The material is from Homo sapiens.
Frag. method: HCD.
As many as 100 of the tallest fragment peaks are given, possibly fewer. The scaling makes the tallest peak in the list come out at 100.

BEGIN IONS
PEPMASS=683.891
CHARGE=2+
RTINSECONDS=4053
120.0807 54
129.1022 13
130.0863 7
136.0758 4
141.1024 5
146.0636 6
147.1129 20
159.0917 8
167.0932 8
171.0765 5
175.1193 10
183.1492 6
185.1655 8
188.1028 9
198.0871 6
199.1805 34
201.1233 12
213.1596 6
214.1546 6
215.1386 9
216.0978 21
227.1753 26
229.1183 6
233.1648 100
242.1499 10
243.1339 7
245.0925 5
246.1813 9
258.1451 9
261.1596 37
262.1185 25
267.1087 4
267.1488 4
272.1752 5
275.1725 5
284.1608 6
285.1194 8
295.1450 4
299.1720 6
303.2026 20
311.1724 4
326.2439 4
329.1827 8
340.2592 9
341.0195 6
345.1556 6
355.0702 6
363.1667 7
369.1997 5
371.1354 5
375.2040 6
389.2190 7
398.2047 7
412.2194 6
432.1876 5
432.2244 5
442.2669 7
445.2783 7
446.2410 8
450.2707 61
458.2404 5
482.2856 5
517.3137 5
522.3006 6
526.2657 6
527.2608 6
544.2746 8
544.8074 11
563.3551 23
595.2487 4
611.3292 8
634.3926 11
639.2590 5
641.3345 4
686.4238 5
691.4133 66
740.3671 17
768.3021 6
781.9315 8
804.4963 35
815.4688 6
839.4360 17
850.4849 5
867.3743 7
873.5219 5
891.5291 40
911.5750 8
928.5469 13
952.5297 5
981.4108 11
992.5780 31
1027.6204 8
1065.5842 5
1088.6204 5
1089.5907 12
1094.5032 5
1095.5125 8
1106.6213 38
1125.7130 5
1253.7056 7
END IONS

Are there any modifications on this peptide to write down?
No, there is none to report.

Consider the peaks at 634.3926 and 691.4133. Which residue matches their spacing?
The distance between the peaks is 57.0207, which fits the residue mass of glycine (G), 57.0215.

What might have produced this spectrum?
  IFNTSLGAIFGVK | secure, 99%

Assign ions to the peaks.
120.0807 (immonium F) | 129.1022 (y(1)-H2O) | 130.0863 (y(1)-NH3) | 147.1129 (y(1)) | 188.1028 (internal NT-CO) | 198.0871 (internal NT-H2O) | 201.1233 (internal SL) | 216.0978 (internal NT) | 233.1648 (a(2)) | 242.1499 (internal LGA) | 246.1813 (y(2)) | 258.1451 (internal SLG) | 261.1596 (b(2)) | 262.1185 (internal FN) | 303.2026 (y(3)) | 329.1827 (internal SLGA) | 345.1556 (internal FNT-H2O) | 363.1667 (internal FNT) | 375.2040 (b(3)) | 389.2190 (internal GAIF) | 450.2707 (y(4)) | 458.2404 (b(4)-H2O) | 544.8074 (y(11)-H2O²⁺) | 563.3551 (y(5)) | 634.3926 (y(6)) | 691.4133 (y(7)) | 804.4963 (y(8)) | 873.5219 (y(9)-H2O) | 891.5291 (y(9)) | 992.5780 (y(10)) | 1089.5907 (y(11)-NH3) | 1106.6213 (y(11))

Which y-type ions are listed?
y1, y2, y3, y4, y5, y6, y7, y8, y9, y10 and y11.

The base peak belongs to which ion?
At m/z 233.1648 the ion is a(2), which denotes the first 2 residues (IF), charge 1+, minus CO.

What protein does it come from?
Sulfide:quinone oxidoreductase, mitochondrial (SQOR, Q9Y6N5), residues 228 to 240.